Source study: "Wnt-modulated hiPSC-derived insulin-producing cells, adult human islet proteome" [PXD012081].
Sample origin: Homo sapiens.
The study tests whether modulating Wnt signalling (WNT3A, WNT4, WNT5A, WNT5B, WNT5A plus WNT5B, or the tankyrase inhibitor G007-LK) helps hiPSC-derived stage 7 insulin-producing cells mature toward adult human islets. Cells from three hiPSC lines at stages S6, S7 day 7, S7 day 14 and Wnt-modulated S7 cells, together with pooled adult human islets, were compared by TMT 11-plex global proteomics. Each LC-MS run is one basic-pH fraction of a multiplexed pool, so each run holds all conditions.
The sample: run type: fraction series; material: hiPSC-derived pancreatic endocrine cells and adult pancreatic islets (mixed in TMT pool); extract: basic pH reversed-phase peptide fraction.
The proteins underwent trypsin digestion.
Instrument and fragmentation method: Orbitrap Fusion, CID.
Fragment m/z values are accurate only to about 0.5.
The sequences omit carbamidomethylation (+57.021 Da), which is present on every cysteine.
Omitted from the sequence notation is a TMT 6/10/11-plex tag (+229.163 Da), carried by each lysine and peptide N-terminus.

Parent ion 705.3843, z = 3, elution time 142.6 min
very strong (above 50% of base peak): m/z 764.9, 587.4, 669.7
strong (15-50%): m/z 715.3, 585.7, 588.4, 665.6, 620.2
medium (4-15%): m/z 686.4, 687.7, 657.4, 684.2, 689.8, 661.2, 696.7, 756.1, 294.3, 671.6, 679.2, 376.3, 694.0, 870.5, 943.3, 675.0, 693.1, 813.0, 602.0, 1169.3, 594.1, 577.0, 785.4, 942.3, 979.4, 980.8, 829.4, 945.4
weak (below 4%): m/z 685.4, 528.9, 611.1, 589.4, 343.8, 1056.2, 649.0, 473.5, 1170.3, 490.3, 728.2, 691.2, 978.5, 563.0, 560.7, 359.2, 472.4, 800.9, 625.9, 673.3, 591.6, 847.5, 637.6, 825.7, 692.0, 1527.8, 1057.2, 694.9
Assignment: YYSADINLCVVPNK
Assignment confidence: 0.99
Mods: only the fixed ones | Monoisotopic mass: 2113.1284 Da | Explained intensity: 54% | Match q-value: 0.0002 | Taxon: Homo sapiens
Labelled peaks: 294.3 = y3(2+), 343.8 = y4(2+), 376.3 = y1, 490.3 = y2, 528.9 = b7(2+), 585.7 = b8(2+), 587.4 = y3, 588.4 = y3+i, 665.6 = b9(2+), 686.4 = y4, 715.3 = b10(2+), 764.9 = b11(2+), 813.0 = b12(2+), 829.4 = b5, 1527.8 = b11